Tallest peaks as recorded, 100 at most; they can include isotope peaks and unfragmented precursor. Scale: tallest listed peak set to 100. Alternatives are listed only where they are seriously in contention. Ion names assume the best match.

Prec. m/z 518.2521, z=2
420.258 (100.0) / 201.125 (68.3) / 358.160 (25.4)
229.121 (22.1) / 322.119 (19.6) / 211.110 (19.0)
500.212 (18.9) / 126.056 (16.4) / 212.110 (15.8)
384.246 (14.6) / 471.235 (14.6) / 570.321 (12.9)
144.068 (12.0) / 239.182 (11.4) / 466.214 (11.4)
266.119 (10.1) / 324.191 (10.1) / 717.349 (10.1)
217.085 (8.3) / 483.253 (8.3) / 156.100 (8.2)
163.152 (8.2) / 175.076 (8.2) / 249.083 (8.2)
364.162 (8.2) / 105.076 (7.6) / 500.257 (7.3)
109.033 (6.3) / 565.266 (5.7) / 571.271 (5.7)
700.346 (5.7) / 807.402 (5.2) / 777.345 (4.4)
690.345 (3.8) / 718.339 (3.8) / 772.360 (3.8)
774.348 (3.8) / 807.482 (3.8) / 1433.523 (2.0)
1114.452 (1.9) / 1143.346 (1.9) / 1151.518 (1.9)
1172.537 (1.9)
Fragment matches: [(565.266, "y5"), (807.402, "y7 +EL"), (229.121, "b2 +DI"), (358.160, "b3 +E"), (570.321, "b5 +LV"), (717.349, "b6 +M(ox)"), (211.110, "b2-H2O"), (201.125, "a2")]
Peptide: DIELVM(ox)TQA
Reliability: 90%
Mods: oxidation on M6; Calculated monoisotopic mass: 1034.4954 Da; Error: -5.6 ppm; Share of listed intensity explained: 31%; Precursor neutral mass: 1034.490 Da; Order taken from the database: D1-I2, T7-A9

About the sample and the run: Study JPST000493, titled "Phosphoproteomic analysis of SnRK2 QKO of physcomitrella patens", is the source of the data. Sample details: organism: Physcomitrella patens. The proteins had been digested by trypsin. Measurements were performed with TripleTOF 5600 as the instrument.